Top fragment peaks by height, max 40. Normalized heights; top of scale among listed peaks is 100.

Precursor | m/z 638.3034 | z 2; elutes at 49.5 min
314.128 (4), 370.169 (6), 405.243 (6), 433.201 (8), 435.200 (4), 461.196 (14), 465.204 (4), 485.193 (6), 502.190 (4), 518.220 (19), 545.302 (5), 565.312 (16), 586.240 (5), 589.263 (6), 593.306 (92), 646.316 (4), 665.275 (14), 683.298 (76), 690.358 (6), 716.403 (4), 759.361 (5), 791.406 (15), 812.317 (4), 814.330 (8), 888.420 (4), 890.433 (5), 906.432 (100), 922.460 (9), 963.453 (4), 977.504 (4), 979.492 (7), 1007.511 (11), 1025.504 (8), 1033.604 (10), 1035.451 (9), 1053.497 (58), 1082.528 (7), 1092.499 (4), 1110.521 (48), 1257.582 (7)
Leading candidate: KLYGMPTDFGF (prob. 99%)
Modifications: none
Explained intensity: 80%
Bonds covered: 8 of 10
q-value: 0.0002
Source protein: Growth factor receptor-bound protein 7 (GRB7, Q14451)
Protein positions: 291-301
Taxon: Homo sapiens
Residues whose order the peaks leave open: K1-Y3
Peak labels: 370.169 y3 | 485.193 y4 | 586.240 y5 | 683.298 y6 | 814.330 y7 | 405.243 b3 | 593.306 b5 | 690.358 b6 | 791.406 b7 | 906.432 b8 | 1053.497 b9 | 1110.521 b10 | 888.420 b8-H2O | 1092.499 b10-H2O | 565.312 a5 | 1025.504 a9 | 1082.528 a10 | 314.128 internal PTD | 461.196 internal PTDF | 518.220 internal PTDFG

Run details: This sample is of Homo sapiens origin. Experimental condition: material: pleural effusion cells; clinical group: epithelioid malignant pleural mesothelioma; extract: HLA class I peptides (W6/32 immunoprecipitation). Measurement was carried out with no protease digestion. MS/MS acquired on Bruker Daltonics timsTOF series.